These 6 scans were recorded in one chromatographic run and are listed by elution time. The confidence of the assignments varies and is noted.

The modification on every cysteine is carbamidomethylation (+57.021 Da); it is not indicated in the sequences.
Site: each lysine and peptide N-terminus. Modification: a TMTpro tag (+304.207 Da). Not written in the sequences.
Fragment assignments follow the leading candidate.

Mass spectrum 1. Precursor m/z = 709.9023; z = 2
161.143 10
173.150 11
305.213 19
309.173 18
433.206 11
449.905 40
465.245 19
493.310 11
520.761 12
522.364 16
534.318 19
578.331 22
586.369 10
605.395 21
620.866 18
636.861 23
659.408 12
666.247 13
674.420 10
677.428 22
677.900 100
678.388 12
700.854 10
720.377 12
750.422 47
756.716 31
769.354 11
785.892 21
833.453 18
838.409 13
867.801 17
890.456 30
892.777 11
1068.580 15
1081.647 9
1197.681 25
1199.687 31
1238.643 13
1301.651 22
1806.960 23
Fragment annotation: y2 at 522.364 | b1 at 465.245 | b2 at 578.331 | b4 at 750.422 | y3-CH4SO at 605.395 | b5-CH4SO at 833.453 | precursor-CH4SO++ at 677.900 | whole tag at 305.213
Proposed peptide: CITAM[Oxidation]AK, 0.90

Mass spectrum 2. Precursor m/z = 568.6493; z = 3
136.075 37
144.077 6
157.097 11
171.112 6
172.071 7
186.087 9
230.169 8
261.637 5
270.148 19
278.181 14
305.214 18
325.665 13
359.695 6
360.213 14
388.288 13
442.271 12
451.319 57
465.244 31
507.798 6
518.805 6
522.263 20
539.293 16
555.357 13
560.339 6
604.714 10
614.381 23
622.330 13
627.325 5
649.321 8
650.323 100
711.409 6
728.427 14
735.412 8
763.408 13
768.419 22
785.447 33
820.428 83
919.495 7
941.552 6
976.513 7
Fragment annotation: y1 at 451.319 | y2 at 614.381 | y3 at 728.427 | y4 at 785.447 | b1 at 465.244 | b2 at 522.263 | b3 at 650.323 | b4 at 763.408 | b5 at 820.428 | b6 at 919.495 | b7 at 976.513 | y4-NH3 at 768.419 | a3 at 622.330 | a4 at 735.412 | internal GN-CO at 144.077 | internal GV at 157.097 | internal LG at 171.112 | internal GN at 172.071 | internal GQ at 186.087 | imm Y at 136.075 | whole tag at 305.214
Proposed peptide: CGQLGVGNYK, 0.99

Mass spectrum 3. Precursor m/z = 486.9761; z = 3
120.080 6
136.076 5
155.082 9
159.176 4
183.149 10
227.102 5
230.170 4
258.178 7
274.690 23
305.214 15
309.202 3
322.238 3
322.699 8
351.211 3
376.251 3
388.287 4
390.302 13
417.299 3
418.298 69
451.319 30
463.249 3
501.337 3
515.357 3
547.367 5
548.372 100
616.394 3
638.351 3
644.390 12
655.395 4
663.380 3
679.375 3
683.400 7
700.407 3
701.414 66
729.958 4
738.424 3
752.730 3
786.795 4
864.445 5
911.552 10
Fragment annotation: y1 at 451.319 | y2 at 548.372 | y2++ at 274.690 | b1 at 418.298 | b3 at 644.390 | b4 at 701.414 | b6 at 911.552 | b4-H2O at 683.400 | a1 at 390.302 | a3 at 616.394 | precursor++ at 729.958 | internal GP at 155.082 | internal PE at 227.102 | whole tag at 305.214
Proposed peptide: LPEGPLPK, 0.99

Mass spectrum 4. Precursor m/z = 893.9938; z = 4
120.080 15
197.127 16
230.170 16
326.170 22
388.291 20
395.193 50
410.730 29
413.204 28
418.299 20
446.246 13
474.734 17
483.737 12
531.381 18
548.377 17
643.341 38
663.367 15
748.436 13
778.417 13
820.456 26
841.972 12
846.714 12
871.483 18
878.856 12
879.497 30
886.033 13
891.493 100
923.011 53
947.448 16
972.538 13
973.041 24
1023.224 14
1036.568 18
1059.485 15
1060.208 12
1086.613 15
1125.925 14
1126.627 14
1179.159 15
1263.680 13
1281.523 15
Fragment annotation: y2 at 548.377 | y14++ at 879.497 | y15++ at 923.011 | y16++ at 972.538 | y17++ at 1036.568 | y20++ at 1179.159 | b1 at 418.299 | b2 at 531.381 | b4 at 820.456 | b5 at 891.493 | y8-H2O at 1126.627 | y13-H2O++ at 841.972 | internal PV at 197.127 | internal PVE at 326.170 | internal PVES at 413.204 | y16++ isotope at 973.041
Proposed peptide: ILCEAPVESVVQVSGTVISRPAGQENPK, 0.90

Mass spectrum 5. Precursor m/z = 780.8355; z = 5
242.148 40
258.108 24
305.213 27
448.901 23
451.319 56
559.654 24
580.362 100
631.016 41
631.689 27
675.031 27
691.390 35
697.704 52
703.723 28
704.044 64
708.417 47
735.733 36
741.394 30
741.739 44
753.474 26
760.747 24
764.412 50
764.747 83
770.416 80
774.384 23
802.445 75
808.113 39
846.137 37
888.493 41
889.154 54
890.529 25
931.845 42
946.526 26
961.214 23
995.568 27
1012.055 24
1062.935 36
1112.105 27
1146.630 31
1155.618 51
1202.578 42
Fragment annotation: y1 at 451.319 | y2 at 580.362 | y3 at 708.417 | y6 at 995.568 | b10+++ at 559.654 | b12+++ at 631.016 | b16+++ at 770.416 | b17+++ at 808.113 | b19+++ at 888.493 | y3-NH3 at 691.390 | y5-H2O at 890.529 | whole tag at 305.213
Proposed peptide: RLESNKPAGDVDMSLSLLQEISSLQEK, 0.90

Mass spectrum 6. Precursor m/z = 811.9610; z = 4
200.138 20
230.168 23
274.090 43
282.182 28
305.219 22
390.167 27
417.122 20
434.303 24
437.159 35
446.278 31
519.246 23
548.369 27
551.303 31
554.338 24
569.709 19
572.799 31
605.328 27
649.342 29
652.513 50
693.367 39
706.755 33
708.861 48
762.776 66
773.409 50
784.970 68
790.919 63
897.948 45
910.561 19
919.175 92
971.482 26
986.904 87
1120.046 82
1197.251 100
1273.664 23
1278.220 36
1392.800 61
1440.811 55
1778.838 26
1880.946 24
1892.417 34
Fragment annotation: y2 at 548.369 | b3 at 605.328 | b5 at 773.409
Proposed peptide: NADPAELEQIVLSPAFILAAESLPK, 0.60

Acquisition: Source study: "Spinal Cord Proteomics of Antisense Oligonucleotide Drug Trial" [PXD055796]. This one is from Homo sapiens. Recorded for this sample: run type: fraction series; material: spinal cord tissue; extract: high-pH reversed-phase peptide fraction; fraction: 05. Proteolysis was carried out with trypsin. For these measurements the instrument was Orbitrap Astral and fragmentation was done by HCD.